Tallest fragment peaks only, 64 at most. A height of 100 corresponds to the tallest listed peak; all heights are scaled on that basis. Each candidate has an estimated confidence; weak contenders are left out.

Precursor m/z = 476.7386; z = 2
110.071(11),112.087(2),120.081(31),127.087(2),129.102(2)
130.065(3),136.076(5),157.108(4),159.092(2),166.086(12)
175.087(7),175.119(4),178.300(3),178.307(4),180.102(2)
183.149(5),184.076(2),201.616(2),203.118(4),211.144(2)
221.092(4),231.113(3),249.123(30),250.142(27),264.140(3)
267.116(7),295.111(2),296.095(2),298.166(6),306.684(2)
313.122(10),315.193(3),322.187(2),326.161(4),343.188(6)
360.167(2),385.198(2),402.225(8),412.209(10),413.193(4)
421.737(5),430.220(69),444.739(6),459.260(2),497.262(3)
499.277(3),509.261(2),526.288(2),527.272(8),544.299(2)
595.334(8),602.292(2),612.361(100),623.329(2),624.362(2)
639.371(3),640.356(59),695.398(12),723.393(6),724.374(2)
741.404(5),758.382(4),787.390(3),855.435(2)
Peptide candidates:
  RWSPIM[Oxidation]F (99%)
Modified residues: oxidation on M6 | Monoisotopic mass: 951.4637 Da | Error: -1.1 ppm | Bond coverage: 5 of 6 | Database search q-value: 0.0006 | Protein match: Alpha-2-macroglobulin (O3P69_017494, A0AAW0TWQ8) | Position in protein: 421-427 | Species: Scylla paramamosain | Neutral mass: 951.463 Da | Peptide ends: one end was not made by the enzyme | Order taken from the database: R1-W2
Annotated peaks: y1 = 166.086; y2 = 313.122; b2 = 343.188; b3 = 430.220; b4 = 527.272; b4^2 = 264.140; b5 = 640.356; b6 = 787.390; y2-CH4SO = 249.123; y2-H2O = 295.111; y4-CH4SO = 459.260; b2-NH3 = 326.161; b3-H2O = 412.209; b3-NH3 = 413.193; b4-H2O = 509.261; b5-NH3 = 623.329; b6-CH4SO = 723.393; b6-H2O^2 = 385.198; a2 = 315.193; a3 = 402.225; a4 = 499.277; a5 = 612.361; precursor-CH4SO^2 = 444.739; internal-PI-CO = 183.149; internal-PI = 211.144; imm. R-NH3 = 112.087; imm. F = 120.081; imm. W = 159.092

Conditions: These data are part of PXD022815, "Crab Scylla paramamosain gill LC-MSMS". Organism: Scylla paramamosain. The digest was prepared with trypsin. Recorded with HCD fragmentation (instrument: Orbitrap Fusion Lumos).